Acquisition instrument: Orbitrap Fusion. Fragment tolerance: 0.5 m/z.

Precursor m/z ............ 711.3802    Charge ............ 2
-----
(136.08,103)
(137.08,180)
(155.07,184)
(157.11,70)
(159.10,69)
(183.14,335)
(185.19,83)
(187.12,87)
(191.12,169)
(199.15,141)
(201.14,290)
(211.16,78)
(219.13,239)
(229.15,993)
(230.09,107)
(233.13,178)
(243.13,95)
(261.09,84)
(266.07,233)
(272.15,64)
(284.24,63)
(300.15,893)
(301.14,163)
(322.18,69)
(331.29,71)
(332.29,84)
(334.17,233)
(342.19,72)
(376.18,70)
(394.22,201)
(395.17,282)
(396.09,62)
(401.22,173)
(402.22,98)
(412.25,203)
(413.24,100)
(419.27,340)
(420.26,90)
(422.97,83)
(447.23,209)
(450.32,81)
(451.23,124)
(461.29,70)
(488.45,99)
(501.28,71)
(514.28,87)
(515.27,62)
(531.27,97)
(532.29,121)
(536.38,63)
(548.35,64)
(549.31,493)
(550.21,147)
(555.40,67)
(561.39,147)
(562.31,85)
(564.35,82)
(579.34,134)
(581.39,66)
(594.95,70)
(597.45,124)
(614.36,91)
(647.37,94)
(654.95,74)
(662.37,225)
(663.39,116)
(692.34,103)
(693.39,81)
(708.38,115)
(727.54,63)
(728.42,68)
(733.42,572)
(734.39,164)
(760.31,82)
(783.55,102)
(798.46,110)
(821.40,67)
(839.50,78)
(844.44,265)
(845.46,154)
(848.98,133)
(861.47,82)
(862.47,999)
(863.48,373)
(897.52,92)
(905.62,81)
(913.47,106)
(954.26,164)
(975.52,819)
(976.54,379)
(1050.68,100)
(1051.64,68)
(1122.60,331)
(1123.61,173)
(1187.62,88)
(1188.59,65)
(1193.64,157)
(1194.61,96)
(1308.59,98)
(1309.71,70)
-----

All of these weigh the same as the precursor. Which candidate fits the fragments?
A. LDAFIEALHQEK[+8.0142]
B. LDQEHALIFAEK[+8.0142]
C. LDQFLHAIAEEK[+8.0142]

Answer: A
Tally of matched b and y ions: 19 for A, 8 for B and 8 for C.

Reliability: 0.99
Fragment assignments: 137.08 (y(1)-18); 155.07 (y(1)); 201.14 (a(2)); 211.16 (b(2)-18); 229.15 (b(2)); 272.15 (a(3)); 284.24 (y(2)); 300.15 (b(3)); 394.22 (y(3)-18); 395.17 (y(3)-17); 396.09 (y(3)-17 iso1); 412.25 (y(3)); 419.27 (a(4)); 447.23 (b(4)); 488.45 (y(8)^2); 531.27 (y(4)-18); 532.29 (a(5) or y(4)-17); 549.31 (y(4)); 550.21 (y(4) iso1); 597.45 (y(10)^2); 654.95 (y(11)^2); 662.37 (y(5)); 663.39 (y(5) iso1); 733.42 (y(6)); 734.39 (y(6) iso1); 760.31 (b(7)); 844.44 (y(7)-18); 862.47 (y(7)); 863.48 (y(7) iso1); 975.52 (y(8)); 976.54 (y(8) iso1); 1122.60 (y(9)); 1123.61 (y(9) iso1); 1193.64 (y(10)); 1194.61 (y(10) iso1); 1308.59 (y(11)); 1309.71 (y(11) iso1)